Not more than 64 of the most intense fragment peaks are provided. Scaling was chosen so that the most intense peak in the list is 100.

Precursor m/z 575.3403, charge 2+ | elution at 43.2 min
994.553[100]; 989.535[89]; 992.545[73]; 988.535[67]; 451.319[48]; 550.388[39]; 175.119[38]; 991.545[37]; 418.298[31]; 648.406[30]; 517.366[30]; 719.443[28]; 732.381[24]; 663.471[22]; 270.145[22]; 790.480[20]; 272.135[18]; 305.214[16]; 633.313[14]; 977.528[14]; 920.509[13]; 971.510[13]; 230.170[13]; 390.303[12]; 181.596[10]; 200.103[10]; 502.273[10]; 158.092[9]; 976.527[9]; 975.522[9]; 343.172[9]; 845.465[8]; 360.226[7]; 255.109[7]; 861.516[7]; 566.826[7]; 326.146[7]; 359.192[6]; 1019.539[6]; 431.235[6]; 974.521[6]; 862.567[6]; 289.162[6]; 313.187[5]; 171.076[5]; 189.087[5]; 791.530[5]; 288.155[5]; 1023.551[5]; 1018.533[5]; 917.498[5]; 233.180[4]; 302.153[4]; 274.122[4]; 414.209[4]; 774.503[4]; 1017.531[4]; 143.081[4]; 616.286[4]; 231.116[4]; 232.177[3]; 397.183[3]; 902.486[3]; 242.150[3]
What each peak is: y1 (175.119); y2 (289.162); y4 (431.235); y5 (502.273); y6 (633.313); y7 (732.381); b1 (418.298); b2 (517.366); b3 (648.406); b4 (719.443); b5 (790.480); b6 (861.516); y1-17 (158.092); y2-17 (272.135); y3-17 (343.172); y4-17 (414.209); y6-17 (616.286); a1 (390.303); p-17^2 (566.826); int. MAA (274.122); int. VMA (302.153); cleaved tag (305.214)
Candidates:
1) (tmtpro)-LVMAAANR | 0.99
PTMs: a TMTpro tag on the N-terminus; Calculated mass: 1148.6661 Da; Precursor mass error: -0.0 ppm; Backbone bonds with an ion: 7 of 7; Source protein: Trifunctional enzyme subunit beta, mitochondrial (Hadhb, Q99JY0); Protein positions: 438-445; Taxon: Mus musculus; Precursor neutral mass: 1148.666 Da; Residues the ladder does not order: none

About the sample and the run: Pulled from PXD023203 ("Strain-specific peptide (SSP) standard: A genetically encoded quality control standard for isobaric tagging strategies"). The sample was obtained from Mus musculus. Experimental condition: material: liver; mixed channels: liver from 8 mouse strains (129S1/SvImJ, A/J, C57BL/6J, CAST/EiJ, NOD/ShiLtJ, NZO/HlLtJ, PWK/PhJ, WSB/EiJ). Digestion of the proteins employed trypsin. Mass spectrometer: Orbitrap Eclipse. Fragmentation method: HCD.